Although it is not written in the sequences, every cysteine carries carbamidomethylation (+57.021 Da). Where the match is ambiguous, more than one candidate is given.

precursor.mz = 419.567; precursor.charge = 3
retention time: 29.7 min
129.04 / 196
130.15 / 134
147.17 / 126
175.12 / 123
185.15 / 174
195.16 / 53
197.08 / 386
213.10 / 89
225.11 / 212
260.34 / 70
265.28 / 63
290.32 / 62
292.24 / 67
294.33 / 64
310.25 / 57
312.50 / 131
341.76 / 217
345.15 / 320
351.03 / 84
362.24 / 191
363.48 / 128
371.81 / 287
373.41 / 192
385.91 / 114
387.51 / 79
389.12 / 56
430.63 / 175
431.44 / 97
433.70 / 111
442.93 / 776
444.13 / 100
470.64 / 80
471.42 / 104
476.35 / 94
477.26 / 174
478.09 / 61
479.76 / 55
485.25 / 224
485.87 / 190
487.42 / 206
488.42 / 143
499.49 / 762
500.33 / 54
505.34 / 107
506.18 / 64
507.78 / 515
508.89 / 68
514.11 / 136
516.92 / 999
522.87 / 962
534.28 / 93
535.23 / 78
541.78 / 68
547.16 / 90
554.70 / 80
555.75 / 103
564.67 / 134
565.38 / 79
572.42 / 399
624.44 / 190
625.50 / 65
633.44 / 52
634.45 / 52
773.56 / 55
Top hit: QENDVINAILK
Confidence: tentative, 60%
Neutral mass: 1255.679 Da
Peaks accounted for: y1 147.17 | y2 260.34 | y3 373.41 | y7++ 385.91 | b8++ 442.93 | b4 487.42 | b9++ 499.49

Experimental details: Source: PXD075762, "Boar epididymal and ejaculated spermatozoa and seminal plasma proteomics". Derived from Sus scrofa domesticus. Recorded for this sample: strain: Pietrain; material: epididymal spermatozoa; health: mature fertile; fraction: gel band 15; extract: SDS extraction, SDS-PAGE in-gel tryptic digest. Digestion enzyme: trypsin. The fragmentation method was CID, and the measurements were made on LTQ Orbitrap Velos. Fragment m/z values are accurate only to about 0.5.